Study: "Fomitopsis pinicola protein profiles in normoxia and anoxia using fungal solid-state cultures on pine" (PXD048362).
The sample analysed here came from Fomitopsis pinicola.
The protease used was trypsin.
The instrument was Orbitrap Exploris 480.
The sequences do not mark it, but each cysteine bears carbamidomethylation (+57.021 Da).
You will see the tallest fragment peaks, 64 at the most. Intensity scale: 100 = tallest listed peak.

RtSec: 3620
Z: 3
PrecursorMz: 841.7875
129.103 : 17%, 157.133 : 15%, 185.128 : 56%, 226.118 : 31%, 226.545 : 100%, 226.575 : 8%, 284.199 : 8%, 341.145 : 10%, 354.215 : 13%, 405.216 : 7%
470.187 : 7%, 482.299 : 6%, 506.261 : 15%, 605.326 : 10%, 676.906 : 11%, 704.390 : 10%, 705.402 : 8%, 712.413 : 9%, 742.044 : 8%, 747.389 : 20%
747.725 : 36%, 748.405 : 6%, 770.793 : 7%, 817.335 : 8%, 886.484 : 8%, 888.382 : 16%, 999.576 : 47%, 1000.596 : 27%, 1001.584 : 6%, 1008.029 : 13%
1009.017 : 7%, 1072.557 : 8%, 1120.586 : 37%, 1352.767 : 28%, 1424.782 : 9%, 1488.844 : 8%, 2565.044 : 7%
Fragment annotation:
| m/z | ion |
|---|---|
| 405.216 | y5 |
| 506.261 | y6 +T |
| 605.326 | y7 +V |
| 704.390 | y8 +V |
| 999.576 | y11 +PVV |
| 1352.767 | y14 +PQK |
| 676.906 | y14^2 |
| 712.413 | y15^2 +A |
| 1008.029 | y20^2 |
| 1120.586 | y22^2 +PQ |
| 747.389 | y22^3 |
| 185.128 | b2 +LA |
| 284.199 | b3 +V |
| 129.103 | y1-18 |
| 157.133 | a2 |
| 226.118 | PQ internal |
| 341.145 | PQD internal |
| 354.215 | PQK internal |
| 470.187 | PQDE internal |
| 747.725 | y22^3 13C |
Proposed peptide: LAVPQDEFEAAPQKPVVVVTGGSGK (high, 90%)
Mods: none | Molecular formula: C113H183N29O36 | Mass error: +1.0 ppm | Explained intensity: 62% | Cleavages seen: 10 of 24 | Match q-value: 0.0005 | Protein: NAD-binding protein (FOMPIDRAFT_50484, S8F9A1) | Position in protein: 13-37 | Observed mass: 2522.341 Da | Order taken from the database: L1-A2, P4-Q5, D6-A10, P12-K14, P15-V17, G21-K25